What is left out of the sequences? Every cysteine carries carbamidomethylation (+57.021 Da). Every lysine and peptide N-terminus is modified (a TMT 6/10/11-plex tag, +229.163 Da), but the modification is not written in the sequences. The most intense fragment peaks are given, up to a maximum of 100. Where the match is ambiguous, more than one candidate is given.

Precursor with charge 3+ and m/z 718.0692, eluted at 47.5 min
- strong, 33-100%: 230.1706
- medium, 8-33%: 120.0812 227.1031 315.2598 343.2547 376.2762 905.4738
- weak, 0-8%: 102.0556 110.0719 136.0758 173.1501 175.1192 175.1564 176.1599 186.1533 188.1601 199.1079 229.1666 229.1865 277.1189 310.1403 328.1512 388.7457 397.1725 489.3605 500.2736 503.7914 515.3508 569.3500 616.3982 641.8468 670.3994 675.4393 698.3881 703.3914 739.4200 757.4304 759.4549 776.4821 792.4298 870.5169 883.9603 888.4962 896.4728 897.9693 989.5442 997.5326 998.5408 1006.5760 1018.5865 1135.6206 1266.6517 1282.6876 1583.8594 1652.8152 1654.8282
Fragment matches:
  376.2762 y_1
  776.4821 y_4
  388.7457 y_4++
  1006.5760 y_6
  503.7914 y_6++
  1135.6206 y_7
  1282.6876 y_8
  641.8468 y_8++
  698.3881 y_9++
  1583.8594 y_11
  792.4298 y_11++
  905.4738 y_13++
  343.2547 b_1
  569.3500 b_3
  670.3994 b_4
  757.4304 b_5
  870.5169 b_6
  515.3508 y_2-NH3
  616.3982 y_3-NH3
  759.4549 y_4-NH3
  888.4962 y_5-NH3
  989.5442 y_6-NH3
  896.4728 y_13-H2O++
  739.4200 b_5-H2O
  315.2598 a_1
  199.1079 int PE-CO
  227.1031 int PE
  277.1189 int FE
  310.1403 int PET-H2O
  328.1512 int PET
  102.0556 imm E
  120.0812 imm F
  230.1706 whole tag
Leading candidate: LPETSLFETEE(+14.02)TRK (good, 90%)
Precursor mass error: +1.3 ppm
Explained intensity: 81%
Bond coverage: 9 of 13
Precursor neutral mass: 2151.186 Da

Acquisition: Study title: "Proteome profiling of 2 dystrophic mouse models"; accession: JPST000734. Derived from Mus musculus. Sample details: strain: C57BL/6 background; material: tibialis anterior muscle; health: mixed: healthy and Duchenne muscular dystrophy models; time: 16 weeks of age; multiplexed genotypes: wild type, mdx, mdx52 (3 mice each); fraction: IEF fraction 71. Cleavage enzyme: trypsin. Instrument used: Q Exactive. Fragmentation used: HCD.